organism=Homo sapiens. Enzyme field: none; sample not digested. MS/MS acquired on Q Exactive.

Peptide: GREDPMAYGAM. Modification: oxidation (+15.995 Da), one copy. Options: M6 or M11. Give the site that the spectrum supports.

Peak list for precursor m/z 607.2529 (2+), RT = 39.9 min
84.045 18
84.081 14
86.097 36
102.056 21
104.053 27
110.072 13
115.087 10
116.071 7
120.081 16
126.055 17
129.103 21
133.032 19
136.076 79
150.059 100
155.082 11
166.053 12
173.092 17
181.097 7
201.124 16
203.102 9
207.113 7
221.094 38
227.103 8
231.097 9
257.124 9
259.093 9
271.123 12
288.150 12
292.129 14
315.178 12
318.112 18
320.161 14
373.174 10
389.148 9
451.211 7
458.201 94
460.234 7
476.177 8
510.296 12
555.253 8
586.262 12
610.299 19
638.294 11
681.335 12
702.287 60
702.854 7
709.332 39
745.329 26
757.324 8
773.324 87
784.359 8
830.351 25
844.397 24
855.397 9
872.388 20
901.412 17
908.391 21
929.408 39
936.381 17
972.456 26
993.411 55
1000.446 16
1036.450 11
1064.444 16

The peptide is GREDPM(ox)AYGAM, with the modification on M6. Evidence: y1 at 150.059, b6 at 702.287 and b7 at 773.324. Fits M6. Does not fit M11.

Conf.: confident, 99%
Assignments: 84.045 immonium E-H2O | 102.056 immonium E | 104.053 immonium M | 136.076 immonium Y | 150.059 y1 | 221.094 y2 | 292.129 AYG internal | 315.178 a3 | 458.201 b4 | 555.253 b5 | 702.287 b6 | 745.329 a7 | 773.324 b7 | 872.388 b8-CH4SO | 908.391 a8 | 929.408 b9-CH4SO | 936.381 b8 | 993.411 b9 | 1000.446 b10-CH4SO | 1036.450 a10 | 1064.444 b10